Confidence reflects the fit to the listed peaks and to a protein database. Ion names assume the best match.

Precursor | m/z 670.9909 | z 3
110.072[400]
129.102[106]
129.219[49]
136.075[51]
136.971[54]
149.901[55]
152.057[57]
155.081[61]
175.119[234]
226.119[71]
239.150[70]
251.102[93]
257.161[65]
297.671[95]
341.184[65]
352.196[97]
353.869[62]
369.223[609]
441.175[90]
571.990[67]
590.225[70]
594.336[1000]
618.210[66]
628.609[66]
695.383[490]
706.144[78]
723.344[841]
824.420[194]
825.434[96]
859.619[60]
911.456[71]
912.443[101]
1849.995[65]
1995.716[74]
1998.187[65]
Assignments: y5+ at 594.336 | y3+ at 369.223 | y6+ at 695.383 | y1+ at 175.119 | y7+ at 824.420 | y3-NH3+ at 352.196 | y5++ at 297.671 | internal PGNGD at 441.175 | y8+ at 911.456 | internal PQ at 226.119 | b2-H2O+ at 239.150 | b2+ at 257.161 | b3-NH3+ at 341.184 | internal PG at 155.081
Putative IDs:
#1 QKTPGNGDGGSTSETPQPPR (90%)
Modified residues: none; Formula: C81H131N27O33; Theoretical neutral mass: 2009.9403 Da; Mass error: +5.3 ppm; Backbone bonds with an ion: 7 of 19; Taxon: Homo sapiens

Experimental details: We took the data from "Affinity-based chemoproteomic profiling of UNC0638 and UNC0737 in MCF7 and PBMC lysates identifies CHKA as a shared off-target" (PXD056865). The biological material was derived from Homo sapiens. Conditions of this sample: strain: MCF7; material: whole cell lysate; extract: affinity pull-down on immobilised UNC0965 (biotinylated UNC0638). Digestion protease: trypsin. The spectra were recorded on Q Exactive. Where isotope peaks gave a fragment's charge, it was converted to its singly charged m/z.